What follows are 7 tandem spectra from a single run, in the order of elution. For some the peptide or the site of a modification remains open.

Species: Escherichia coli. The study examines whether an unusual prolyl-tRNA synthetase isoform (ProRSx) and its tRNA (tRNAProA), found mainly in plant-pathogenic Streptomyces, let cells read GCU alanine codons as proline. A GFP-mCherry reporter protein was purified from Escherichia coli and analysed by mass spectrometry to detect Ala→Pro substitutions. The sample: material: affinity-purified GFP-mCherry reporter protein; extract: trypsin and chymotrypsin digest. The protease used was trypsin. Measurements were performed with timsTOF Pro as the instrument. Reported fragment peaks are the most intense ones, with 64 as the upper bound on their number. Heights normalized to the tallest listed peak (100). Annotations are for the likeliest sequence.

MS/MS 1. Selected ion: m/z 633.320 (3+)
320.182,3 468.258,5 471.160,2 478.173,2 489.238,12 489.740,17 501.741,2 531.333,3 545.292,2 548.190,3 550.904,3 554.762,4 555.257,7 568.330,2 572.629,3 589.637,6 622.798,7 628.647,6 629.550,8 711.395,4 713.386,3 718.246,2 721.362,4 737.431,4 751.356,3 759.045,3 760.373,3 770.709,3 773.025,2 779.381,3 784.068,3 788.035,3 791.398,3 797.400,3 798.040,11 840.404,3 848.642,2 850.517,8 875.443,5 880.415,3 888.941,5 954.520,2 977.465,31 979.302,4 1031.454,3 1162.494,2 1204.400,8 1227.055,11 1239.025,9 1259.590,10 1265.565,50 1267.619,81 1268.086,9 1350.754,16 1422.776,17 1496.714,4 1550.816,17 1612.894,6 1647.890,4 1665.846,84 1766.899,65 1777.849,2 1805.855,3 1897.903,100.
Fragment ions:
m/z 468.258: y4
m/z 737.431: y7
m/z 850.517: y8
m/z 1350.754: y13
m/z 711.395: y14^2+
m/z 1550.816: y15
m/z 1665.846: y16
m/z 1766.899: y17
m/z 589.637: y17^3+
m/z 875.443: y17-NH3^2+
Match: MTDEAGEDAKLVAVPHSK - 0.90
Mods: none; Calculated monoisotopic mass: 1896.9251 Da; Intensity explained: 30%; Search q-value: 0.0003; Taxon: Escherichia coli

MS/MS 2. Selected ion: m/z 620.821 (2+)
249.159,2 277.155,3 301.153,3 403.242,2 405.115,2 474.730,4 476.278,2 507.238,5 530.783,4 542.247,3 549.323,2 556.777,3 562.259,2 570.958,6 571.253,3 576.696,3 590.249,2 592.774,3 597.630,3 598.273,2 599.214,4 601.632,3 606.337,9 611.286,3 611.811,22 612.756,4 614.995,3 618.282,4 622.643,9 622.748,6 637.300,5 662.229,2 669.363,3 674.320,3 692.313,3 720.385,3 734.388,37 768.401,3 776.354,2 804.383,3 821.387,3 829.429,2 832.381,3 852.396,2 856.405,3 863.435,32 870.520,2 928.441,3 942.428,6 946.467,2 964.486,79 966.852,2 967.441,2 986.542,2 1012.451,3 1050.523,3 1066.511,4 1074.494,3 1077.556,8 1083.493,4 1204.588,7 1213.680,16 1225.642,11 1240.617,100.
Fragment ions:
m/z 549.323: y4
m/z 606.337: y5
m/z 734.388: y6
m/z 863.435: y7
m/z 964.486: y8
m/z 1077.556: y9
m/z 277.155: b2
m/z 507.238: b4
m/z 692.313: b6
m/z 967.441: b8
m/z 1066.511: b9
m/z 946.467: y8-H2O
m/z 530.783: y9-NH3^2+
m/z 618.282: b5-NH3
m/z 674.320: b6-H2O
m/z 821.387: b7-H2O
m/z 249.159: a2
m/z 611.811: precursor-H2O^2+
m/z 1240.617: precursor
Match: YLTEQGFQVR - 0.99
Mods: none; Calculated monoisotopic mass: 1239.6248 Da; Intensity explained: 66%; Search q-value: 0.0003; Taxon: Escherichia coli

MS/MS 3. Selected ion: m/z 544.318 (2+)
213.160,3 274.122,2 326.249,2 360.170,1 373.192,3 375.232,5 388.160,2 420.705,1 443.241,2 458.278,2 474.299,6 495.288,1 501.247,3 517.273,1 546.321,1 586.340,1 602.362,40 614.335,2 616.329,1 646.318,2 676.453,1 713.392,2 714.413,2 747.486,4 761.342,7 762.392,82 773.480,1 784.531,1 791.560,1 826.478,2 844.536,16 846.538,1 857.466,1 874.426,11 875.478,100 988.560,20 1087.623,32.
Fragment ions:
m/z 375.232: y3
m/z 474.299: y4
m/z 602.362: y6
m/z 762.392: y7
m/z 875.478: y8
m/z 988.560: y9
m/z 213.160: b2
m/z 326.249: b3
m/z 614.335: b6
m/z 713.392: b7
m/z 826.478: b8
m/z 373.192: y7-NH3^2+
m/z 857.466: y8-H2O
m/z 586.340: a6
m/z 1087.623: precursor
m/z 274.122: internal LC[Carbamidomethyl]
Match: VLLC[Carbamidomethyl]GAVLSR - 0.99
Mods: carbamidomethylation on C4; Calculated monoisotopic mass: 1086.6220 Da; Intensity explained: 82%; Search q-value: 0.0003; Taxon: Escherichia coli

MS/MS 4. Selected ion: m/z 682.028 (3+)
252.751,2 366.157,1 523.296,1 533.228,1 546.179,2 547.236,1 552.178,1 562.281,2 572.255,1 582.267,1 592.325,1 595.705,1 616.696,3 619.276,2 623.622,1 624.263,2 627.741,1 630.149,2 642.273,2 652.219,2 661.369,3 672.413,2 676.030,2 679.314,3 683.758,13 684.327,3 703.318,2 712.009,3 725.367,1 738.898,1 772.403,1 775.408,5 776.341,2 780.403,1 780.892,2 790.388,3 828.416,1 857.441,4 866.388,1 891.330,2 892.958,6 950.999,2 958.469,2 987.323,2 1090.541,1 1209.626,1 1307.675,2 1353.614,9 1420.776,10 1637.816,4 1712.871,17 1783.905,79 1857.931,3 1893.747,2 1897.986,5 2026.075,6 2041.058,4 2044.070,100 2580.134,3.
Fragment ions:
m/z 562.281: y9^2+
m/z 1420.776: y12
m/z 775.408: y13^2+
m/z 1712.871: y14
m/z 1783.905: y15
m/z 1897.986: b16
m/z 676.030: precursor-H2O^3+
m/z 2044.070: precursor
Match: FLAYEALLEKYPQHHGK - 0.90
Mods: none; Calculated monoisotopic mass: 2043.0578 Da; Intensity explained: 64%; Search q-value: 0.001; Taxon: Escherichia coli

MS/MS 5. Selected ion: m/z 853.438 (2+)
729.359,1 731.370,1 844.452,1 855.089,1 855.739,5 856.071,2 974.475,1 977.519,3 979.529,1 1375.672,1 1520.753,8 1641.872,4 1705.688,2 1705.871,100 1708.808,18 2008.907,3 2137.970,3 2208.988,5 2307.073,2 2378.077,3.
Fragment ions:
m/z 977.519: y9
m/z 1520.753: y14
m/z 729.359: b7
m/z 1705.871: precursor
Match: GKPMDTVPLVM[Oxidation]MAATK - 0.30; alternatively GKPMDTVPLVMM[Oxidation]AATK - 0.25
Positional isomers that this scan does not fully resolve.

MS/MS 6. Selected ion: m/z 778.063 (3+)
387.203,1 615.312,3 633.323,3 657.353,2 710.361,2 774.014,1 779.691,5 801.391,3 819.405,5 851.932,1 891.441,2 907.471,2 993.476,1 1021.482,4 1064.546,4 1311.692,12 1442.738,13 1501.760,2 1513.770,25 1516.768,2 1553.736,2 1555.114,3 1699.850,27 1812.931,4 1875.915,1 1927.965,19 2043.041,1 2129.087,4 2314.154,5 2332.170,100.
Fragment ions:
m/z 1311.692: y11
m/z 1442.738: y12
m/z 1513.770: y13
m/z 1699.850: y14
m/z 1812.931: y15
m/z 1927.965: y16
m/z 1064.546: y18^2+
m/z 633.323: b6
m/z 819.405: b7
m/z 1021.482: b9
m/z 1501.760: b13
m/z 1875.915: b16
m/z 387.203: b4-H2O
m/z 615.312: b6-H2O
m/z 801.391: b7-H2O
m/z 2332.170: precursor
Match: GFSIDLWAMPVQRPYNPNAR - 0.90
Mods: none; Calculated monoisotopic mass: 2331.1583 Da; Intensity explained: 87%; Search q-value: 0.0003; Taxon: Escherichia coli

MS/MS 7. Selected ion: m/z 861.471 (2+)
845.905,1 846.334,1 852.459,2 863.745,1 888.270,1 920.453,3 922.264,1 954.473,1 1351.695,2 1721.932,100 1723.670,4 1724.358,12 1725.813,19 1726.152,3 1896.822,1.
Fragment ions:
m/z 1351.695: y13
m/z 852.459: precursor-H2O^2+
m/z 1721.932: precursor
Match: EKIFEALESALATATK - 0.60